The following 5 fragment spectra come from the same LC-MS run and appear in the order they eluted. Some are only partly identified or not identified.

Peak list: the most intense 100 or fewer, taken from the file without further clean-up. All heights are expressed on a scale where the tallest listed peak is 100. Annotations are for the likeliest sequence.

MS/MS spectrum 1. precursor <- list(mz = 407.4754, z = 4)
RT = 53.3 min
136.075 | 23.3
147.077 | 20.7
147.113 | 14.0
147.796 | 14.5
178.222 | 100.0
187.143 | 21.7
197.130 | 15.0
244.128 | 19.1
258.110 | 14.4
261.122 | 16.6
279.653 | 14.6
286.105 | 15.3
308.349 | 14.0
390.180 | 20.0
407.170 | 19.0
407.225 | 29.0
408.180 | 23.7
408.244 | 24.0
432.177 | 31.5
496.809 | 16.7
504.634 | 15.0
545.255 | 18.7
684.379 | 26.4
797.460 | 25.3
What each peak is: 147.113 [y1 +K] | 684.379 [y5] | 797.460 [y6 +L] | 432.177 [b4] | 545.255 [b5 +I] | 286.105 [b3-H2O] | 147.077 [a2]
Candidate peptides: {"SSEQILATLK(gg)GHTK": "fairly high"}
Explained intensity: 28%
Protein's organism: Homo sapiens

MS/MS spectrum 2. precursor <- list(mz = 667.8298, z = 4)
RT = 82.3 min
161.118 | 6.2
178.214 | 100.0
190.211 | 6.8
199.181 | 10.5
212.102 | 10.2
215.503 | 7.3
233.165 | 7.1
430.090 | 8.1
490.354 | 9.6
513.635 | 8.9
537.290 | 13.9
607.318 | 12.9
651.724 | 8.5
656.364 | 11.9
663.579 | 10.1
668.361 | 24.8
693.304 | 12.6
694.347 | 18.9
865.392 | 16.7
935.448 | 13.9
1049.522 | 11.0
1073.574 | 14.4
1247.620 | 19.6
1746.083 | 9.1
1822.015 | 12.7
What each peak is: 693.304 [y6] | 935.448 [y7 +K(gg)] | 1247.620 [y10 +AQL] | 865.392 [b7]
Candidate peptides: {"SDKYIEELESQVAQLK(gg)NSSEEK": "low"}

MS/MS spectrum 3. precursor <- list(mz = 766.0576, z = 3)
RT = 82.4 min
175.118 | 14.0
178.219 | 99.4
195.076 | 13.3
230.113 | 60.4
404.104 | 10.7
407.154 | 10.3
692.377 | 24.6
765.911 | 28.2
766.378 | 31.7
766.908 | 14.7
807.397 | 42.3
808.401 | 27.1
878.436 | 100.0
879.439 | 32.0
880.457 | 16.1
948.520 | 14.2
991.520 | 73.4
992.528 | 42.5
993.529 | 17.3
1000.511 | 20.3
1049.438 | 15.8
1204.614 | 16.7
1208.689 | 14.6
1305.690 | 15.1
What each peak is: 175.118 [y1 +R] | 692.377 [y5] | 807.397 [y6 +D] | 878.436 [y7 +A] | 991.520 [y8 +L] | 1204.614 [y10 +NV] | 1305.690 [y11 +T] | 230.113 [b2 +TQ] | 407.154 [internal QYD] | 808.401 [y6 13C] | 879.439 [y7 13C] | 992.528 [y8 13C] | 993.529 [y8 13C2]
Candidate peptides: {"TQIQYDK(gg)TNVLADFEQLR": "fairly high"}
Explained intensity: 63%
Protein's organism: Homo sapiens

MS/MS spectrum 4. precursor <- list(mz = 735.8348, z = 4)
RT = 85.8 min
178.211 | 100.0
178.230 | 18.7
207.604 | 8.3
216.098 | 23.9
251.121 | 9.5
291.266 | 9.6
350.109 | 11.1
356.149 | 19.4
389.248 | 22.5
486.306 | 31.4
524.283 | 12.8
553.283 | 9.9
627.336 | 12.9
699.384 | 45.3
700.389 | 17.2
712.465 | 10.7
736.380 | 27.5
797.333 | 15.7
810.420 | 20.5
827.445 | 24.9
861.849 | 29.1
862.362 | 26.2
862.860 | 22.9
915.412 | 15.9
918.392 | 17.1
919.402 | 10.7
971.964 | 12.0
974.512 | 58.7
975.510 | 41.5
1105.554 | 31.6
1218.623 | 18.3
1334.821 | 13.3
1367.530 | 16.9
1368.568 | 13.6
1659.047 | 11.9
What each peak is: 389.248 [y2 +K(gg)K] | 699.384 [y4 +YF] | 827.445 [y5 +Q] | 974.512 [y6 +F] | 1105.554 [y7 +M] | 553.283 [y7 2+] | 1218.623 [y8 +L] | 216.098 [b2 +SQ] | 1367.530 [b12] | 797.333 [b14 2+ +PE] | 861.849 [b15 2+ +E] | 918.392 [b16 2+ +L] | 810.420 [y5-NH3] | 700.389 [y4 13C] | 975.510 [y6 13C]
Candidate peptides: {"SQGC(cam)NDEYKLGDPEELMFQYFK(gg)K": "fairly high"}
Explained intensity: 50%
Protein's organism: Homo sapiens

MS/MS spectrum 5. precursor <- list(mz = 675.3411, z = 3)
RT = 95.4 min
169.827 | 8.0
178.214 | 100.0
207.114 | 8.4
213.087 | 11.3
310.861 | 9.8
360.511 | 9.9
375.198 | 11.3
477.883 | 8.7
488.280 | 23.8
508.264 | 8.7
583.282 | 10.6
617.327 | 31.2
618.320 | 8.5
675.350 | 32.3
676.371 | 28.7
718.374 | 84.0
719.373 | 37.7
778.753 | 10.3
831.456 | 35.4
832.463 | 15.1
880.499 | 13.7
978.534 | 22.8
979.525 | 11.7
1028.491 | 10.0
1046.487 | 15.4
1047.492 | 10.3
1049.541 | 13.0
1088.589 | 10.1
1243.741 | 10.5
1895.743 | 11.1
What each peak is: 375.198 [y3 +AER] | 488.280 [y4 +L] | 617.327 [y5 +E] | 718.374 [y6 +T] | 831.456 [y7 +L] | 978.534 [y8 +F] | 213.087 [b2 +DP] | 1046.487 [b10] | 1028.491 [b10-H2O] | 719.373 [y6 13C] | 832.463 [y7 13C] | 1047.492 [b10 13C]
Candidate peptides: {"DPSGTK(gg)GFAAFLTELAER": "fairly high"}
Explained intensity: 50%
Protein's organism: Homo sapiens

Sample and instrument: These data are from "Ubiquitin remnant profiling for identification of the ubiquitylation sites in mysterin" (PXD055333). Taxonomy: Homo sapiens. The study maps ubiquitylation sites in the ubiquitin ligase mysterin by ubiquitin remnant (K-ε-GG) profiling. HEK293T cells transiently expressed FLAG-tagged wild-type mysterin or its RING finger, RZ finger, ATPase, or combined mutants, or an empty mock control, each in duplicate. Experimental condition: strain: HEK293T; material: cells; genotype: mysterin wild type overexpression; extract: K-ε-GG ubiquitin remnant peptide enrichment. The protein sample was treated with trypsin for digestion. Fragmentation was carried out by HCD, with Orbitrap Fusion Lumos as the instrument.